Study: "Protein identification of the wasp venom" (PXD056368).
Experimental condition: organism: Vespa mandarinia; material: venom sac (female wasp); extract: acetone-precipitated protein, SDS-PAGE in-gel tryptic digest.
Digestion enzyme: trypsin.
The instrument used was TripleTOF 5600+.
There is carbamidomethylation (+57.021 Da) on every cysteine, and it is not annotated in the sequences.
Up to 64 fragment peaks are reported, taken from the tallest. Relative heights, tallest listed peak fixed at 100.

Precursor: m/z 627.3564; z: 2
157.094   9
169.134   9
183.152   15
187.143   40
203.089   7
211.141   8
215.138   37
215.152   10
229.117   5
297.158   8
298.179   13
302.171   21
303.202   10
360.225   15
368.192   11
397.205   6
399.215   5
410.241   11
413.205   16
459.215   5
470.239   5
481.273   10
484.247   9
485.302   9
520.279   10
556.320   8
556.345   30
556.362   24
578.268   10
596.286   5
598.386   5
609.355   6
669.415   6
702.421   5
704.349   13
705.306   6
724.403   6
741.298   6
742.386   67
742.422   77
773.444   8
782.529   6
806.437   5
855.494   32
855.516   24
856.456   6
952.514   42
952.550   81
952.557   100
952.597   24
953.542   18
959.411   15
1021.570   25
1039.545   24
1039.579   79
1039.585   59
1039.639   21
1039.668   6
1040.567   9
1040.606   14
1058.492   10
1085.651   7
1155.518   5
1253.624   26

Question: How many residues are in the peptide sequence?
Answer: A total of 13 residues.

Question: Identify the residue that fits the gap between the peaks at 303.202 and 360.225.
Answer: Difference 57.023, in line with glycine (G) (residue mass 57.021).

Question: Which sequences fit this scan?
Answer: TLSPIDAPVGGVK
Conf.: 99%

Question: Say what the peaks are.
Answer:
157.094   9 ?
169.134   9 ?
183.152   15 ?
187.143   40 a2
203.089   7 ?
211.141   8 ?
215.138   37 b2
215.152   10 ?
229.117   5 ?
297.158   8 ?
298.179   13 int(LSP)
302.171   21 b3
303.202   10 y3
360.225   15 y4
368.192   11 ?
397.205   6 int(PIDA)
399.215   5 ?
410.241   11 int(PVGGV)
413.205   16 int(SPID)
459.215   5 ?
470.239   5 ?
481.273   10 ?
484.247   9 ?
485.302   9 ?
520.279   10 ?
556.320   8 ?
556.345   30 y6
556.362   24 ?
578.268   10 ?
596.286   5 ?
598.386   5 ?
609.355   6 ?
669.415   6 ?
702.421   5 ?
704.349   13 ?
705.306   6 ?
724.403   6 y8-H2O
741.298   6 ?
742.386   67 ?
742.422   77 ?
773.444   8 ?
782.529   6 ?
806.437   5 ?
855.494   32 y9
855.516   24 ?
856.456   6 ?
952.514   42 ?
952.550   81 y10
952.557   100 ?
952.597   24 ?
953.542   18 ?
959.411   15 ?
1021.570   25 y11-H2O
1039.545   24 ?
1039.579   79 y11
1039.585   59 ?
1039.639   21 ?
1039.668   6 ?
1040.567   9 ?
1040.606   14 ?
1058.492   10 ?
1085.651   7 ?
1155.518   5 ?
1253.624   26 ?

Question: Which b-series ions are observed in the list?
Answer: b2 and b3.

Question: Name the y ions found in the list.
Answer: y3, y4, y6, y9, y10 and y11.